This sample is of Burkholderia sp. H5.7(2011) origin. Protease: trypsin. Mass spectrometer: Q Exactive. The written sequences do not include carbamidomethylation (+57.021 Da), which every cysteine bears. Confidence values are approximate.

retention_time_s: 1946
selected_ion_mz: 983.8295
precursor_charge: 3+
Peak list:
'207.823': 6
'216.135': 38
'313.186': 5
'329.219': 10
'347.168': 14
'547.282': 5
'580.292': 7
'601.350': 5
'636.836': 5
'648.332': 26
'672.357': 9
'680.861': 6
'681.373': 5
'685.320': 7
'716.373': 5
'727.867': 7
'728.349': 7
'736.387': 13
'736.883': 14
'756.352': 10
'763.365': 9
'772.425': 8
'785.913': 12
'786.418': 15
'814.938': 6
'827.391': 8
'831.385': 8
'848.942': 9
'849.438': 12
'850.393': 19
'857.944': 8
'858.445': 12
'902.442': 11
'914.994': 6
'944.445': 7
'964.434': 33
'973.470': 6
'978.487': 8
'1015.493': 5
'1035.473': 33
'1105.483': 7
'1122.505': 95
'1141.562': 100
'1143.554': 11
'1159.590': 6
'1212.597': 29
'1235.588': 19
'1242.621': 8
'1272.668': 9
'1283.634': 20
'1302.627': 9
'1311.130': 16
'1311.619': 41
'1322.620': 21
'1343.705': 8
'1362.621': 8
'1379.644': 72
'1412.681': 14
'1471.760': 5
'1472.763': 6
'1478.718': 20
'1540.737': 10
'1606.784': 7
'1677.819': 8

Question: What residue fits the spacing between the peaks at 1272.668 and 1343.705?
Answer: The residue mass of alanine (A) is 71.037, which matches the gap of 71.037.

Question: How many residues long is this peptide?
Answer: 28 residues long.

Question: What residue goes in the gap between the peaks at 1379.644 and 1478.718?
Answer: A difference of 99.074 is observed; it matches valine (V), residue mass 99.068.

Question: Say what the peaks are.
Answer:
| m/z | ion |
|---|---|
| 347.168 | y3 |
| 547.282 | y5 |
| 648.332 | y6 |
| 763.365 | y7 |
| 850.393 | y8 |
| 964.434 | y9 |
| 1035.473 | y10 |
| 1122.505 | y11 |
| 1235.588 | y12 |
| 1322.620 | y13 |
| 1379.644 | y14 |
| 1478.718 | y15 |
| 1606.784 | y16 |
| 1677.819 | y17 |
| 1311.130 | y25(2+) |
| 329.219 | b3 |
| 902.442 | b8 |
| 1159.590 | b10 |
| 580.292 | b10(2+) |
| 1272.668 | b11 |
| 636.836 | b11(2+) |
| 1343.705 | b12 |
| 672.357 | b12(2+) |
| 1471.760 | b13 |
| 736.387 | b13(2+) |
| 785.913 | b14(2+) |
| 857.944 | b16(2+) |
| 1105.483 | y11-17 |
| 1362.621 | y14-17 |
| 1302.627 | y25-17(2+) |
| 1141.562 | b10-18 |
| 727.867 | b13-17(2+) |
| 848.942 | b16-18(2+) |
| 849.438 | b16-17(2+) |
| 216.135 | SK internal |
| 313.186 | SKP internal |
| 736.883 | b13(2+) iso1 |
| 786.418 | b14(2+) iso1 |
| 858.445 | b16(2+) iso1 |
| 1472.763 | b13 iso1 |

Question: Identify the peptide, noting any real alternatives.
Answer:
- ISKPCTTNKEIAQVGSISANSDTSIGDR (almost certain, 99%)

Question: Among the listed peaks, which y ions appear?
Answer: y3, y5, y6, y7, y8, y9, y10, y11, y12, y13, y14, y15, y16, y17 and y25.

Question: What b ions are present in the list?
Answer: b3, b8, b10, b11, b12, b13, b14 and b16.

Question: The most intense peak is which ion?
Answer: Assignment for m/z 1141.562: b10-18, i.e. the first 10 residues (ISKPCTTNKE), charge 1+ after loss of water.

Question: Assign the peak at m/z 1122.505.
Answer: m/z 1122.505 is y11: the last 11 residues (SANSDTSIGDR), charge 1+.